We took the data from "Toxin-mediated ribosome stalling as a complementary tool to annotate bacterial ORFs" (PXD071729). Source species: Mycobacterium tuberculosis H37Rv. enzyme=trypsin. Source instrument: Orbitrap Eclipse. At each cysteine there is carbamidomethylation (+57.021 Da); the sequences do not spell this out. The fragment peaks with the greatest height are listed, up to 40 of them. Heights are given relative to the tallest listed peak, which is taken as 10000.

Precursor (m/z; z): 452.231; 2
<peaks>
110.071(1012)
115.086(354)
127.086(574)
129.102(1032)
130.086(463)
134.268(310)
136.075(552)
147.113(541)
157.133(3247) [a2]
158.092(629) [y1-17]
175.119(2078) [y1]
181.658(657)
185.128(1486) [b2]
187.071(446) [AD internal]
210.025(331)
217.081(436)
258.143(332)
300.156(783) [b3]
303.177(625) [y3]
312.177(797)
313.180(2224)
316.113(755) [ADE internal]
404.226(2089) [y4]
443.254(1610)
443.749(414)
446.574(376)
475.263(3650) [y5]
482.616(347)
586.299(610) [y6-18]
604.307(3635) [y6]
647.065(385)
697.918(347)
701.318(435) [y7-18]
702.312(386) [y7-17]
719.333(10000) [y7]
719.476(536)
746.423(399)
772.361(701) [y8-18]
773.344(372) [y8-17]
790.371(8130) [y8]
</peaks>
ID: IADEATGAR, probability 99%
Matched intensity: 74%
Backbone bonds with an ion: 7 of 8
From protein: Phthiocerol dimycocerosate exporter MmpL7 (mmpL7, P9WJU7)
Residues: 847-855
Neutral mass: 902.447 Da